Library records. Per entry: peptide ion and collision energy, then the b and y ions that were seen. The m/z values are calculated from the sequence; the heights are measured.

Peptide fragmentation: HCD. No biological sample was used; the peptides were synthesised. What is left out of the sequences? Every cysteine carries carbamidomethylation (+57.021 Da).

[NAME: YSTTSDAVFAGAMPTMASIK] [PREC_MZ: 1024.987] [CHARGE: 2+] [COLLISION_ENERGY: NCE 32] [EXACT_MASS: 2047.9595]
m/z | Intensity [%] | assignment
----- | ----- | -----
147.113 | 5 | y1
251.103 | 8 | b2
260.197 | 4 | y2
347.229 | 14 | y3
352.150 | 1 | b3
418.266 | 15 | y4
453.198 | 2 | b4
549.307 | 12 | y5
650.354 | 3 | y6
655.257 | 5 | b6
726.294 | 6 | b7
747.407 | 94 | y7
825.362 | 5 | b8
878.447 | 33 | y8
949.485 | 13 | y9
972.431 | 2 | b9
1006.506 | 70 | y10
1043.468 | 2 | b10
1077.543 | 57 | y11
1171.527 | 1 | b12
1224.612 | 100 | y12
1323.680 | 30 | y13
1394.717 | 13 | y14
1509.744 | 9 | y15
1596.776 | 8 | y16
1697.824 | 2 | y17
$$$$

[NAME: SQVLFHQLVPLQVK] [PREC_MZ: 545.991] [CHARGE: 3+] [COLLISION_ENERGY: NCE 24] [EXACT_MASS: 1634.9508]
m/z | Intensity [%] | assignment
----- | ----- | -----
147.113 | 1 | y1
216.098 | 47 | b2
246.181 | 2 | y2
292.692 | 8 | y5++
315.166 | 11 | b3
374.240 | 1 | y3
420.722 | 3 | b7++
428.250 | 1 | b4
477.264 | 6 | b8++
526.798 | 3 | b9++
531.327 | 12 | y9++
584.377 | 44 | y5
604.861 | 16 | y10++
661.403 | 36 | y11++
683.445 | 7 | y6
710.937 | 100 | y12++
796.529 | 5 | y7
840.436 | 2 | b7
924.588 | 3 | y8
953.520 | 5 | b8
1052.589 | 2 | b9
$$$$

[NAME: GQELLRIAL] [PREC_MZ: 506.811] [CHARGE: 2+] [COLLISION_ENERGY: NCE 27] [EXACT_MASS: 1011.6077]
m/z | Intensity [%] | assignment
----- | ----- | -----
132.102 | 15 | y1
186.087 | 62 | b2
203.139 | 16 | y2
315.130 | 26 | b3
316.223 | 3 | y3
349.203 | 9 | b6++
405.745 | 3 | b7++
428.214 | 6 | b4
441.264 | 5 | b8++
472.324 | 26 | y4
541.298 | 1 | b5
585.408 | 48 | y5
697.399 | 16 | b6
698.492 | 47 | y6
810.483 | 15 | b7
827.535 | 100 | y7
881.520 | 13 | b8
$$$$

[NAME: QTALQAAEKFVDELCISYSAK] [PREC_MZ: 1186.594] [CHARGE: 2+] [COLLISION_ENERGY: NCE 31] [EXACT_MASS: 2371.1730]
m/z | Intensity [%] | assignment
----- | ----- | -----
147.113 | 19 | y1
218.150 | 19 | y2
230.114 | 38 | b2
301.151 | 44 | b3
305.182 | 56 | y3
414.235 | 31 | b4
468.245 | 31 | y4
542.293 | 25 | b5
555.277 | 100 | y5
668.361 | 19 | y6
828.392 | 50 | y7
941.476 | 31 | y8
979.980 | 12 | y17++
1070.519 | 44 | y9
1072.041 | 12 | y19++
1088.573 | 19 | b10
1185.546 | 56 | y10
1284.614 | 50 | y11
1431.682 | 62 | y12
1559.777 | 56 | y13
1688.820 | 31 | y14
1759.857 | 31 | y15
1830.894 | 31 | y16
$$$$

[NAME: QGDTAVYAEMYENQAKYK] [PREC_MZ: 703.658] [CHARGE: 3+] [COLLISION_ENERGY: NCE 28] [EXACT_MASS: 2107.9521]
m/z | Intensity [%] | assignment
----- | ----- | -----
147.113 | 16 | y1
310.176 | 18 | y2
402.162 | 5 | b4
438.271 | 5 | y3
509.308 | 5 | y4
522.261 | 13 | y8++
572.267 | 3 | b6
587.782 | 5 | y9++
652.303 | 13 | y10++
687.822 | 37 | y11++
751.410 | 13 | y6
769.353 | 100 | y12++
818.887 | 63 | y13++
854.406 | 39 | y14++
880.452 | 24 | y7
904.930 | 5 | y15++
935.411 | 5 | b9
962.443 | 8 | y16++
990.954 | 5 | y17++
1043.516 | 34 | y8
1174.556 | 16 | y9
1303.599 | 11 | y10
1374.636 | 5 | y11
$$$$

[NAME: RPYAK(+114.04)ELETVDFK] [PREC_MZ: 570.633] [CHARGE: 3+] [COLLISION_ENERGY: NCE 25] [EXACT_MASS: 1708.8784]
m/z | Intensity [%] | assignment
----- | ----- | -----
147.113 | 13 | y1
254.161 | 15 | b2
294.181 | 100 | y2
365.703 | 26 | b5++
409.208 | 11 | y3
417.224 | 18 | b3
426.229 | 7 | y7++
430.225 | 36 | b6++
486.767 | 56 | b7++
488.262 | 25 | b4
508.277 | 16 | y4
551.288 | 43 | b8++
601.812 | 14 | b9++
609.324 | 65 | y5
611.819 | 12 | y9++
647.338 | 6 | y10++
651.346 | 10 | b10++
708.859 | 85 | b11++
728.870 | 5 | y11++
730.399 | 18 | b5
738.367 | 86 | y6
777.396 | 7 | y12++
782.394 | 6 | b12++
851.451 | 52 | y7
859.442 | 23 | b6
972.526 | 6 | b7
980.494 | 27 | y8
1101.569 | 6 | b8
1222.631 | 3 | y9
$$$$

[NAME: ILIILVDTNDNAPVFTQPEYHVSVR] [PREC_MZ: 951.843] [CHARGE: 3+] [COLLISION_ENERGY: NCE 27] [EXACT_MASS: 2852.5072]
m/z | Intensity [%] | assignment
----- | ----- | -----
175.119 | 8 | y1
227.175 | 88 | b2
340.259 | 82 | b3
361.219 | 7 | y3
453.344 | 65 | b4
493.756 | 18 | y8++
566.428 | 18 | b5
597.347 | 6 | y5
665.496 | 7 | b6
779.904 | 31 | y13++
815.423 | 17 | y14++
986.505 | 50 | y8
986.979 | 22 | y17++
1037.503 | 24 | y18++
1095.016 | 75 | y19++
1114.564 | 10 | y9
1144.551 | 100 | y20++
1201.093 | 64 | y21++
1215.612 | 10 | y10
1257.635 | 40 | y22++
1295.721 | 7 | b12
1314.177 | 7 | y23++
1362.680 | 9 | y11
1558.801 | 26 | y13
$$$$